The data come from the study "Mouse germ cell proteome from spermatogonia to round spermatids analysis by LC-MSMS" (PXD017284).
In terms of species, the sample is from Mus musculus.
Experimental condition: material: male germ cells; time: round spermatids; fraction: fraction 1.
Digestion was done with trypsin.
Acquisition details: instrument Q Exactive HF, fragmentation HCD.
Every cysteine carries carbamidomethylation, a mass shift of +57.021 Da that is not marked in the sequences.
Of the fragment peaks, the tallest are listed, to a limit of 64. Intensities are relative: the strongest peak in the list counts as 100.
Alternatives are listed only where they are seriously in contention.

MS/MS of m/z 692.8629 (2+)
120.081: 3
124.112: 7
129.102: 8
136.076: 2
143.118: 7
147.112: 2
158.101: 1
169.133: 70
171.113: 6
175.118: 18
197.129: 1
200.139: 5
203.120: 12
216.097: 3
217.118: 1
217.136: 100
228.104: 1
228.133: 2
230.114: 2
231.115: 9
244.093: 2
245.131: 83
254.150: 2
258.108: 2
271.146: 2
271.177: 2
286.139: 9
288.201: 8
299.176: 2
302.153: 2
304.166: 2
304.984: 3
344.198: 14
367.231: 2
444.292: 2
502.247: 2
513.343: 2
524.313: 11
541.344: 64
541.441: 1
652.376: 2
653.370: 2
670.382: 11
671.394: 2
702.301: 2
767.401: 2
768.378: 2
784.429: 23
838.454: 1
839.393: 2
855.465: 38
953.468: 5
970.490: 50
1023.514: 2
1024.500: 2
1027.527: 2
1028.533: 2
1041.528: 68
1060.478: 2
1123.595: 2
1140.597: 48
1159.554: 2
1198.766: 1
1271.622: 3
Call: IMVAN[Deamidated]ANEPGVLR 0.99
PTMs: deamidation on N5
Molecular formula: C59H101N17O19S
Monoisotopic mass: 1383.7180 Da
Matched intensity: 81%
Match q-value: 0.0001
Measured neutral mass: 1383.711 Da
What each peak is:
143.118,internal VA-CO
171.113,internal VA
175.118,y1+
203.120,internal MV-CO
216.097,internal NE-CO
217.136,a2+
231.115,internal MV
244.093,internal NE
245.131,b2+
254.150,internal PGV
258.108,internal AN[Deamidated]A
271.177,y2-NH3+
286.139,internal VAN[Deamidated]
288.201,y2+
302.153,internal MVA
344.198,b3+
367.231,internal PGVL
444.292,y4+
524.313,y5-NH3+
541.344,y5+
652.376,y6-H2O+
670.382,y6+
767.401,y7-NH3+
784.429,y7+
855.465,y8+
953.468,y9-NH3+
970.490,y9+
1023.514,y10-H2O+
1024.500,y10-NH3+
1041.528,y10+
1140.597,y11+